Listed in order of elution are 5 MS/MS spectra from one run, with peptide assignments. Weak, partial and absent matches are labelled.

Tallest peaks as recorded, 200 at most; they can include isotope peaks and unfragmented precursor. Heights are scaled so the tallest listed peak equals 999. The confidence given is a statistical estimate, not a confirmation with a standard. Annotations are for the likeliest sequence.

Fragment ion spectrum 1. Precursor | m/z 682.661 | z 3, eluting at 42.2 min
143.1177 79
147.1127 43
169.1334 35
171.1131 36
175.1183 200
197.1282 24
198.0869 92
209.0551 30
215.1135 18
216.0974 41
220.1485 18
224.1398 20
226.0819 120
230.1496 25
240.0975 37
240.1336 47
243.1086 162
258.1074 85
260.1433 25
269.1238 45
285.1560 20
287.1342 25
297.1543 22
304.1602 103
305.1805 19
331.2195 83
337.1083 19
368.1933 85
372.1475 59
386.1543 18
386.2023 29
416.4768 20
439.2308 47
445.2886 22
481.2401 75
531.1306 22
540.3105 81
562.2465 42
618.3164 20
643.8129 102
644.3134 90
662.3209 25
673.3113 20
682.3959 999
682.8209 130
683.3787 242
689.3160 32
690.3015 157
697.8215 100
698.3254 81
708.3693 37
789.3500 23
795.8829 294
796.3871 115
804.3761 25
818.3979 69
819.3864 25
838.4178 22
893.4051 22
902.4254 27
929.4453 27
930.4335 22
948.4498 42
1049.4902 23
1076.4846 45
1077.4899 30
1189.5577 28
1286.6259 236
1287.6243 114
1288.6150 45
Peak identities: none made
Best match: none found

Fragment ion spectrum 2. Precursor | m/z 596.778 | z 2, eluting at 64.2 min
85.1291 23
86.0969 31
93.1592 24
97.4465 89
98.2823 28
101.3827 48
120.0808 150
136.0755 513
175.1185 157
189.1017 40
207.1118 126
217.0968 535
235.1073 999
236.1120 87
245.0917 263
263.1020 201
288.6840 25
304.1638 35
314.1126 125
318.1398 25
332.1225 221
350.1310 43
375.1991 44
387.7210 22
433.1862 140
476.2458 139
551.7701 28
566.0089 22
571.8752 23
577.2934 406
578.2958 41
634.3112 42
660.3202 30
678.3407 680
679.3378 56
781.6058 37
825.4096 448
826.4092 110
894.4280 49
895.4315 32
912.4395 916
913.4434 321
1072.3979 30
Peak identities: none made
Best match: no confident match

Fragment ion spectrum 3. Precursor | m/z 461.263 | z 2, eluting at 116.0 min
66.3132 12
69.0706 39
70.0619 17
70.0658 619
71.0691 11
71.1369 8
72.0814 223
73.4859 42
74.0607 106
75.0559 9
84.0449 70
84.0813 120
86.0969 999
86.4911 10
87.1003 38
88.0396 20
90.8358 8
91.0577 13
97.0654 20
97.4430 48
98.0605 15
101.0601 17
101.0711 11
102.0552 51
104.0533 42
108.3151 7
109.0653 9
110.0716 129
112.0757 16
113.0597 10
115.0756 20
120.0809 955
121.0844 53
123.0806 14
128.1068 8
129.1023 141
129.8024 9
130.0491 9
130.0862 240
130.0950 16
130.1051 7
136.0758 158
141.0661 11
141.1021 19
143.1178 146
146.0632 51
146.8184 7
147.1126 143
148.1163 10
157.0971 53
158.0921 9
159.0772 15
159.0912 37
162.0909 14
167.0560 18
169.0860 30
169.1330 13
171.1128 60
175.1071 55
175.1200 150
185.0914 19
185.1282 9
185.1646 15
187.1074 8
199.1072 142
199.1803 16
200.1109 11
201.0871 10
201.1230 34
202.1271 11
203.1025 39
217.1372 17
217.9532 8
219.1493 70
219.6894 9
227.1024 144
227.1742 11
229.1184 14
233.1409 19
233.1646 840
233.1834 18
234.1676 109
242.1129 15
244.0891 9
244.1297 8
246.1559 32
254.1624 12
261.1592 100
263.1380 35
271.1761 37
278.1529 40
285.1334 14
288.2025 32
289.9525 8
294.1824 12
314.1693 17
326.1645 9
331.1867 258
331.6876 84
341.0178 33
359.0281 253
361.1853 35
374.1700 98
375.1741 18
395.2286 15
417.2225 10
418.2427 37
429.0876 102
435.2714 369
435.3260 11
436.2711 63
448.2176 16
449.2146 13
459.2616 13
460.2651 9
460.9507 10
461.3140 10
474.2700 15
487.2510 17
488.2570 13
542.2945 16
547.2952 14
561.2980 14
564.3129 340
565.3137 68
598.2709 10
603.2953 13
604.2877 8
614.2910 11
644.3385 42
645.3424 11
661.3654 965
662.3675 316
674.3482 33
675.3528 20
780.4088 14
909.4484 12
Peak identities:
  175.1200 y1
  288.2025 y2
  435.2714 y3
  564.3129 y4
  661.3654 y5
  331.1867 y5^2
  261.1592 b2
  487.2510 b4
  158.0921 y1-NH3
  271.1761 y2-NH3
  418.2427 y3-NH3
  644.3385 y5-NH3
  233.1646 a2
  459.2616 a4
  199.1072 internal PE-CO
  227.1024 internal PE
  374.1700 internal PEF
  70.0658 immonium P
  84.0449 immonium E-H2O
  86.0969 immonium L/I
  102.0552 immonium E
  120.0809 immonium F
  71.0691 immonium P iso1
  87.1003 immonium L/I iso1
  121.0844 immonium F iso1
  200.1109 internal PE-CO iso1
  234.1676 a2 iso1
  331.6876 y5^2 iso1
  375.1741 internal PEF iso1
  436.2711 y3 iso1
  565.3137 y4 iso1
  645.3424 y5-NH3 iso1
  662.3675 y5 iso1
Best match: FIPEFIR
Posterior probability: 0.70

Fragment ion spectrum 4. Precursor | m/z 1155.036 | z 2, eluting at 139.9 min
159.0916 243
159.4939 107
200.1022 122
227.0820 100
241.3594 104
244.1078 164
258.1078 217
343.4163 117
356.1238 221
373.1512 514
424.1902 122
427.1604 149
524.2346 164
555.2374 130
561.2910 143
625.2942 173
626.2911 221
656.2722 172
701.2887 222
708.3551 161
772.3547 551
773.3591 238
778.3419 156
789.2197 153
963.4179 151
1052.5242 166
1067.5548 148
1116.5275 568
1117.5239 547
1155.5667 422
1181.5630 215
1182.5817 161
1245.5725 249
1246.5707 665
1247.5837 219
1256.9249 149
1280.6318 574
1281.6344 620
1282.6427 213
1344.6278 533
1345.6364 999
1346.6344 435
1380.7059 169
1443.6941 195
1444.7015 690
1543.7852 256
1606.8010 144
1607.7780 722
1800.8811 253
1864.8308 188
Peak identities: none made
Best match: unassigned
Several fragments fit a peptide of similar m/z: WGEAGAEYVVESTGVFTTM[Oxidation]EK/2 at m/z 1154.03, with b2 244.1078, b3 373.1512, y4 524.2346, b7 701.2887, y6 772.3547, b9 963.4179, y10 1116.5275, y11 1245.5725, y12 1344.6278, y13 1443.6941

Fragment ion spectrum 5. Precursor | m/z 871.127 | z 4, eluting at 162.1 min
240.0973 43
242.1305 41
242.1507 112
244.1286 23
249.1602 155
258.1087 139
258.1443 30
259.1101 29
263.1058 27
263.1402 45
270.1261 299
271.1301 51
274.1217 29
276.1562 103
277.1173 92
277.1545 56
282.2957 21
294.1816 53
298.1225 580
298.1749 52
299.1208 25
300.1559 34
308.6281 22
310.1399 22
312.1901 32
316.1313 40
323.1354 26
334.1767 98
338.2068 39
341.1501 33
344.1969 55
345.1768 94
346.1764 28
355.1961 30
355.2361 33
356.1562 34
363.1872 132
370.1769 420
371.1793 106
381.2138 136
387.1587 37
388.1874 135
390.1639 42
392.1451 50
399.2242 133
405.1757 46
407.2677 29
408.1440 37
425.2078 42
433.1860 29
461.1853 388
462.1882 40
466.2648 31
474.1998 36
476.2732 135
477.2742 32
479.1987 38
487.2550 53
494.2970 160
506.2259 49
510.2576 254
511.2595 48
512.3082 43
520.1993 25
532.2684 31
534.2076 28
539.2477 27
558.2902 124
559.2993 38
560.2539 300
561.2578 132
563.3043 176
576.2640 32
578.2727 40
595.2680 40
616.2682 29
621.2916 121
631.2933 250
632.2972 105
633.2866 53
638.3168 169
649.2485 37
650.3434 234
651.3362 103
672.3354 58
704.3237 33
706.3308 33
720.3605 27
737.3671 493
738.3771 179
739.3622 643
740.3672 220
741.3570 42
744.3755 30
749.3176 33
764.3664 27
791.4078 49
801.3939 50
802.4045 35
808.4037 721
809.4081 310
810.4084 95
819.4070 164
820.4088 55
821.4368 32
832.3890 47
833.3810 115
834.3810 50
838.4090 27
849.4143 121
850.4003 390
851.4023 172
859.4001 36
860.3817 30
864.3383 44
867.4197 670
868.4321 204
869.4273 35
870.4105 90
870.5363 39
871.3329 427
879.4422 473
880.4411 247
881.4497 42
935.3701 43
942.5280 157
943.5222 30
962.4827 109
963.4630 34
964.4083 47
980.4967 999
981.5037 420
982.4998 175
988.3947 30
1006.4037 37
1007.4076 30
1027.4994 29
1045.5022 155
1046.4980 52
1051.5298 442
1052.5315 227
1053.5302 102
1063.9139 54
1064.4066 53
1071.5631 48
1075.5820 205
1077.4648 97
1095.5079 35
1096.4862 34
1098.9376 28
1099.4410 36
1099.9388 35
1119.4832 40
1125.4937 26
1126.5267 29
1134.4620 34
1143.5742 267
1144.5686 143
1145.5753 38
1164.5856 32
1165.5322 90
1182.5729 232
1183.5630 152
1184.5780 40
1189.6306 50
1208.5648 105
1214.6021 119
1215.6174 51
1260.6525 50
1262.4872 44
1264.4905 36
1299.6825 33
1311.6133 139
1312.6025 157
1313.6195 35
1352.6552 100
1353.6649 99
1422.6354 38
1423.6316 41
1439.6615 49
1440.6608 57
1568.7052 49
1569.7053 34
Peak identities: none made
Best match: no reliable match

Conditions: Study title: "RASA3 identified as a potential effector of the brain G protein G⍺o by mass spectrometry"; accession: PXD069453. The material is from Mus musculus. Sample details: material: whole brain lysate immunoprecipitate; treatment: anti-Gαo IP, GDP; dose: 100 µM nucleotide; extract: gel plug in-gel tryptic digest. Proteins were proteolysed with trypsin. Spectra from Q Exactive Plus, fragmentation method HCD.